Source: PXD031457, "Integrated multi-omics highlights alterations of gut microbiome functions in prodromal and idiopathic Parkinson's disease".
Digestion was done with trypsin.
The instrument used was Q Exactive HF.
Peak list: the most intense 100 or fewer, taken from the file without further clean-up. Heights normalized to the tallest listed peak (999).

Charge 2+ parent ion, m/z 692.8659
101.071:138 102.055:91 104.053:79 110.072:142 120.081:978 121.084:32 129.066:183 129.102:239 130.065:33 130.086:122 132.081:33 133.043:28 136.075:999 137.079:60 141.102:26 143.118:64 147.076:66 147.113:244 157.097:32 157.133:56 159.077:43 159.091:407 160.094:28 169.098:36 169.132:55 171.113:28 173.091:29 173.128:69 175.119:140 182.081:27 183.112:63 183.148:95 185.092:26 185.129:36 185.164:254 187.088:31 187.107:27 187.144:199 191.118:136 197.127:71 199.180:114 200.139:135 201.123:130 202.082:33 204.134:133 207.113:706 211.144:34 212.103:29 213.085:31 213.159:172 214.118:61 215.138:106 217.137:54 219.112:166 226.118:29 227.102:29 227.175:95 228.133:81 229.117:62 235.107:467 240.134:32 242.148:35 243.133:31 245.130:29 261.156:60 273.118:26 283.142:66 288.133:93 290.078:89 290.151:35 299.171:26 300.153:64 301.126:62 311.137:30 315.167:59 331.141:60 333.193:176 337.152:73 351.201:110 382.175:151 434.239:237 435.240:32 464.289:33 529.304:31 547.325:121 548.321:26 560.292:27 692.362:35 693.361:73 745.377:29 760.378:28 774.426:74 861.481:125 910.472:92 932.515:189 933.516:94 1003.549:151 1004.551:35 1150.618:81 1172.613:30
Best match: AYFAASNLLTWK (prob. 0.99)
Formula: C67H97N15O17; Monoisotopic mass: 1383.7187 Da; Bonds covered: 8 of 11; Order taken from the database: A1-Y2, S6-L8
Annotation:
m/z 120.081: imm(F)
m/z 121.084: imm(F) isotope
m/z 129.102: y1-H2O
m/z 130.086: y1-NH3
m/z 136.075: imm(Y)
m/z 137.079: imm(Y) isotope
m/z 147.113: y1
m/z 159.077: int(AS)
m/z 159.091: imm(W)
m/z 160.094: imm(W) isotope
m/z 187.144: int(LT-CO)
m/z 191.118: int(FA-CO)
m/z 197.127: int(LT-H2O)
m/z 199.180: int(LL-CO)
m/z 200.139: int(NL-CO)
m/z 202.082: int(SN)
m/z 207.113: a2
m/z 215.138: int(LT)
m/z 219.112: int(FA)
m/z 227.175: int(LL)
m/z 228.133: int(NL)
m/z 235.107: b2
m/z 273.118: int(ASN)
m/z 283.142: int(YF-CO)
m/z 288.133: int(TW)
m/z 290.151: int(FAA)
m/z 311.137: int(YF)
m/z 315.167: int(SNL)
m/z 333.193: y2
m/z 382.175: b3
m/z 434.239: y3
m/z 435.240: y3 isotope
m/z 547.325: y4
m/z 861.481: y7
m/z 932.515: y8
m/z 933.516: y8 isotope
m/z 1003.549: y9
m/z 1004.551: y9 isotope
m/z 1150.618: y10